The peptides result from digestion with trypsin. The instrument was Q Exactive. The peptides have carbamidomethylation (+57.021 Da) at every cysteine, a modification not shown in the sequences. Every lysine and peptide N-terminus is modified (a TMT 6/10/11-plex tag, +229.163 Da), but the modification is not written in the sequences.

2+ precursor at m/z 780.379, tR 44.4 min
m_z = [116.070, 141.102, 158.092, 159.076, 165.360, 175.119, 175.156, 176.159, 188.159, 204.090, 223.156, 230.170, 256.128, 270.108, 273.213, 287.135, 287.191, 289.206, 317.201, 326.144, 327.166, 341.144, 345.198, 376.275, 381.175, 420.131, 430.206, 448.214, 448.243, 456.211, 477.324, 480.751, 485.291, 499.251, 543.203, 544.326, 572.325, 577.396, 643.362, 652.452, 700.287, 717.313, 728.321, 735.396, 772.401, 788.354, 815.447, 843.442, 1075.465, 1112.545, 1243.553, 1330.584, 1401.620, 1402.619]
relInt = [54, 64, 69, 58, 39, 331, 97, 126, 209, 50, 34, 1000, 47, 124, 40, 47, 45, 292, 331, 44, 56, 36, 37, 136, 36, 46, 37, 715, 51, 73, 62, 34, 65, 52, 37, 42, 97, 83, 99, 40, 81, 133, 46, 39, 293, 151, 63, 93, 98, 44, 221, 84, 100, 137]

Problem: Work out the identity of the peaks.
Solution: 175.119 y1+ +R; 448.214 y4+ +SGE; 717.313 y7+ +PGD; 788.354 y8+ +A; 1075.465 y11+ +SAE; 1243.553 y13+ +PA; 317.201 b1+ +S; 485.291 b3+ +PA; 572.325 b4+ +S; 643.362 b5+ +A; 772.401 b6+ +E; 843.442 b7+ +A; 1112.545 b10+ +PGD; 158.092 y1-NH3+; 287.135 y2-NH3+; 430.206 y4-H2O+; 700.287 y7-NH3+; 289.206 a1+; 544.326 a4+; 815.447 a7+; 159.076 AS internal; 256.128 PAS internal; 270.108 PGD internal; 327.166 PASA internal; 341.144 APGD internal; 456.211 PASAE internal; 543.203 PGDSGE internal; 230.170 tag ion

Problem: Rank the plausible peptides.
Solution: SPASAEAPGDSGER (prob. 99%)

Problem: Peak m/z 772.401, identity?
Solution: At m/z 772.401 the ion is b6+, which denotes the first 6 residues (SPASAE), charge 1+.

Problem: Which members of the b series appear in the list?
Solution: b1, b3, b4, b5, b6, b7 and b10.

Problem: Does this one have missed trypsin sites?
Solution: None.